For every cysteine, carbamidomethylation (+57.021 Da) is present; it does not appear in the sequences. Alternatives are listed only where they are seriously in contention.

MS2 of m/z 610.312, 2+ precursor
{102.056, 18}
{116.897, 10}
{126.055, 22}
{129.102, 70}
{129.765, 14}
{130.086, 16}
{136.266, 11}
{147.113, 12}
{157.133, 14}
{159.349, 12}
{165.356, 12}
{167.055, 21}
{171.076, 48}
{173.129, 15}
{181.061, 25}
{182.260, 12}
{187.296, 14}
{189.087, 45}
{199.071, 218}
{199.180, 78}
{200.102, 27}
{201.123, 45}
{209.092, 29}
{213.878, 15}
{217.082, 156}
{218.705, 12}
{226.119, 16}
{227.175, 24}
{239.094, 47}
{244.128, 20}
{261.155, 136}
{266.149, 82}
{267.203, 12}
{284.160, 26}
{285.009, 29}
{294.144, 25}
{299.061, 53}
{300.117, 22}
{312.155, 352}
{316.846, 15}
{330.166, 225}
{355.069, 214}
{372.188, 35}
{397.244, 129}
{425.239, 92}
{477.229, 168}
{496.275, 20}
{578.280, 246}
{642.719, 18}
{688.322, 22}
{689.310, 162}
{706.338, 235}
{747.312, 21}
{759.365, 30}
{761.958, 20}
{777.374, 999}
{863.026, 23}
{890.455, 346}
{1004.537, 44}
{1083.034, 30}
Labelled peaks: 147.11 [y1]; 261.16 [y2]; 477.23 [y4]; 578.28 [y5]; 706.34 [y6]; 777.37 [y7]; 890.46 [y8]; 217.08 [b2]; 330.17 [b3]; 129.10 [y1-H2O]; 130.09 [y1-NH3]; 244.13 [y2-NH3]; 372.19 [y3-H2O]; 688.32 [y6-H2O]; 689.31 [y6-NH3]; 759.37 [y7-H2O]; 199.07 [b2-H2O]; 312.16 [b3-H2O]; 425.24 [b4-H2O]; 496.28 [b5-H2O]; 102.06 [a1]; 189.09 [a2]; 173.13 [internal SL-CO]; 199.18 [internal LI-CO]; 200.10 [internal AQ]; 201.12 [internal SL]; 227.18 [internal LI]
Putative peptide: ESLIAQTSENK (firm, 99%)
Modified residues: none
Calculated mass: 1218.6092 Da
Matched intensity: 78%
Cleavages seen: 8 of 10
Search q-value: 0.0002
Precursor neutral mass: 1218.609 Da
Residues whose order the peaks leave open: E1-S2, S8-E9

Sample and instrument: Species of origin: Drosophila melanogaster. Sperm in LDS buffer with reducing agent, 1D SDS-PAGE, in-gel trypsin digestion; nano C18 EASY-spray column, 120 min acetonitrile gradient; Q Exactive, data-dependent Top 20 MS/MS. The sample: strain: w1118; material: sperm from seminal vesicles; time: 7 days old; medium: cornmeal medium. Digested with trypsin. The data come from Q Exactive.